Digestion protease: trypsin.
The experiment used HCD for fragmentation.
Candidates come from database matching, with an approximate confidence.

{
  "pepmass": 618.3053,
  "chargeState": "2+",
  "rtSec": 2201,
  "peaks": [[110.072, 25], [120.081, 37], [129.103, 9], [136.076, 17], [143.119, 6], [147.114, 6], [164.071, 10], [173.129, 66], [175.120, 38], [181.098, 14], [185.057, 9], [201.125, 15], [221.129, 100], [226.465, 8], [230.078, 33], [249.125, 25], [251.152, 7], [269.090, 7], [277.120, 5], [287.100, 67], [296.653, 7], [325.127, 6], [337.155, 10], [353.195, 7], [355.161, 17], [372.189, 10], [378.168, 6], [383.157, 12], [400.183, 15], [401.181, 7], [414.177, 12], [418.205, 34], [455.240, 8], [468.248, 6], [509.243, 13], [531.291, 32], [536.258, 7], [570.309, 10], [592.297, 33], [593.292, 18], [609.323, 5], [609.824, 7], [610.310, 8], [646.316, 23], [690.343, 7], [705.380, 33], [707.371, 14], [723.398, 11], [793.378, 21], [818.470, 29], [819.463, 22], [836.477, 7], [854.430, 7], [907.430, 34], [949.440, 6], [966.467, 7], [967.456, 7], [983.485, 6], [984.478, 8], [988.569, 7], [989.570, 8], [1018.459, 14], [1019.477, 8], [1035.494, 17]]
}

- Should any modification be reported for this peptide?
  None to report.

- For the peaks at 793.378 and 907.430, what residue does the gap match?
  The distance between the peaks is 114.052, which fits the residue mass of asparagine (N), 114.043.

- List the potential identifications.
  SLQNFDIGGER
How sure: 99%
Other contenders: none close

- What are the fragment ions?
  * 173.129 = a2
* 175.120 = y1
* 120.081 = Imm-F
* 907.430 = y8
* 418.205 = y4
* 531.291 = y5
* 646.316 = y6
* 793.378 = y7
* 1035.494 = y9
* 201.125 = b2
* 1018.459 = y9-NH3
* 509.243 = y9-H2O²⁺
* 401.181 = y4-NH3

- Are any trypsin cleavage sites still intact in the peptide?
  None present.

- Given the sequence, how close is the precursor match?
  The error is +1.5 ppm relative to the theoretical m/z of 618.3044.